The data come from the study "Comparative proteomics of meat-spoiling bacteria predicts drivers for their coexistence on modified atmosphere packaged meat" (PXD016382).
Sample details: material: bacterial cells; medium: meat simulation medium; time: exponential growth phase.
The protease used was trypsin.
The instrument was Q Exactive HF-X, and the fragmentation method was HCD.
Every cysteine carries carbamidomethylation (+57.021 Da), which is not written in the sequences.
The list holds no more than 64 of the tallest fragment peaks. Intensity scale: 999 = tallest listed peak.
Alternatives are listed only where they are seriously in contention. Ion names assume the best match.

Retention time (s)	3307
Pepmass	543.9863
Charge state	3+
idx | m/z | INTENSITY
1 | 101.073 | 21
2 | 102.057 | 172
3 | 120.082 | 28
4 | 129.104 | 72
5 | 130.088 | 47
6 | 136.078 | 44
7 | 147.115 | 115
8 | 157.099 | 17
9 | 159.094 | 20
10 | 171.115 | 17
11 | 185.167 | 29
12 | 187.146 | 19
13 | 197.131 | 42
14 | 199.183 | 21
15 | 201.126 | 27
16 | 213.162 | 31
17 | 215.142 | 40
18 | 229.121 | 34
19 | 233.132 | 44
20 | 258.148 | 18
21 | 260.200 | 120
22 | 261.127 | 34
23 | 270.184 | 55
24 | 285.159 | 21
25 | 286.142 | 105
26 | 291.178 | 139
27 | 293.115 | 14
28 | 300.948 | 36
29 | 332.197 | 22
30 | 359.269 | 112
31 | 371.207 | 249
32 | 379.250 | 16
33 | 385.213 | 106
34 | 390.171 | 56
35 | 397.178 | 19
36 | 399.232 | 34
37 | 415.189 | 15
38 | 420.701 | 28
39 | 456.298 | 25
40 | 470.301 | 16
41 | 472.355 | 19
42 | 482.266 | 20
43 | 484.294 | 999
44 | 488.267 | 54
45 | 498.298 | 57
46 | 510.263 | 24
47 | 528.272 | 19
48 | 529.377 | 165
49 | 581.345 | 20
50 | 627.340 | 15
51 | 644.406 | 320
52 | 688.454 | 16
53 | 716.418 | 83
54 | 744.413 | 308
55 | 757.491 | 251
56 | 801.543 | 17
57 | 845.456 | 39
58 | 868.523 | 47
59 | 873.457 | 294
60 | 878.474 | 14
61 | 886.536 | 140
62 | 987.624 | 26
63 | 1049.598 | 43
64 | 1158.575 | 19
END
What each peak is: [(147.115, "y1 +K"), (260.200, "y2 +I"), (359.269, "y3 +V"), (472.355, "y4 +I"), (529.377, "y5 +G"), (644.406, "y6 +D"), (757.491, "y7 +I"), (379.250, "y7++"), (886.536, "y8 +E"), (1049.598, "y9 +Y"), (371.207, "b3 +RVD"), (484.294, "b4 +L"), (581.345, "b5 +P"), (291.178, "b5++"), (744.413, "b6 +Y"), (873.457, "b7 +E"), (129.104, "y1-H2O"), (130.088, "y1-NH3"), (868.523, "y8-H2O"), (120.082, "b2-NH3++"), (627.340, "b11-H2O++"), (456.298, "a4"), (716.418, "a6"), (171.115, "int(GI)"), (185.167, "int(IV-CO)"), (201.126, "int(DL-CO)"), (213.162, "int(IV)"), (229.121, "int(DL)"), (233.132, "int(PY-CO)"), (261.127, "int(PY)"), (270.184, "int(GIV)"), (286.142, "int(IDG)"), (293.115, "int(YE)"), (385.213, "int(DGIV)"), (390.171, "int(PYE)"), (399.232, "int(IDGI)"), (415.189, "int(EIDG)"), (102.057, "imm. E"), (136.078, "imm. Y")]
ID: RVDLPYEIDGIVIK (99%)
PTMs: none | Chemical formula: C75H124N18O22 | Precursor error: +14.3 ppm | Explained intensity: 87% | Backbone bonds with an ion: 11 of 13 | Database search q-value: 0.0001 | Source protein: DNA ligase (ligA, A0AAW9K8S4) | Location: 278-291 | Organism: Carnobacterium maltaromaticum | Order not fixed by the main ion series: R1-D3